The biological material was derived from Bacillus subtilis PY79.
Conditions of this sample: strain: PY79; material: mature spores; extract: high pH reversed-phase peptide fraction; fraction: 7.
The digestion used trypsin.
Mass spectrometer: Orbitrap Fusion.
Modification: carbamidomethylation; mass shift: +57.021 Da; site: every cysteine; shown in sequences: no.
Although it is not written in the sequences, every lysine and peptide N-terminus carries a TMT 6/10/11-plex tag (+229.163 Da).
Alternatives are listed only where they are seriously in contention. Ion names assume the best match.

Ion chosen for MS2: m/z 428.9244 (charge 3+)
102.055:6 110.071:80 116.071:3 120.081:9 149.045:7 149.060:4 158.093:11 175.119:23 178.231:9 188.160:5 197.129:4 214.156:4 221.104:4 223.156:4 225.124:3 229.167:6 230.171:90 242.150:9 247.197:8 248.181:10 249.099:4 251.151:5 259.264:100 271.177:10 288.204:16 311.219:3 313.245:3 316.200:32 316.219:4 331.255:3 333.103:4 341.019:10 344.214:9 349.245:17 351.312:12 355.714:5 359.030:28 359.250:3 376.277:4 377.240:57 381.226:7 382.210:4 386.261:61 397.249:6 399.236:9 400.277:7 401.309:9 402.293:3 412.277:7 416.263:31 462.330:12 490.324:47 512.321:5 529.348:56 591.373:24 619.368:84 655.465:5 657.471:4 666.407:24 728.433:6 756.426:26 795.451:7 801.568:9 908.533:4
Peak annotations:
175.12,y1 +R
288.20,y2 +L
416.26,y3 +Q
529.35,y4 +L
666.41,y5 +H
795.45,y6 +E
908.53,y7 +L
377.24,b1 +F
490.32,b2 +L
619.37,b3 +E
756.43,b4 +H
158.09,y1-17
271.18,y2-17
399.24,y3-17
512.32,y4-17
349.25,a1
462.33,a2
591.37,a3
728.43,a4
214.16,internal LQ-28
223.16,internal HL-28
242.15,internal LQ
251.15,internal HL
102.06,imm(E)
110.07,imm(H)
120.08,imm(F)
230.17,whole tag
Best match: FLEHLQLR
Posterior probability: 0.50
Alternative assignments: FLEHIQLR (confidence 0.50)
These differ only by I and L, which have the same mass.
Neutral mass: 1283.751 Da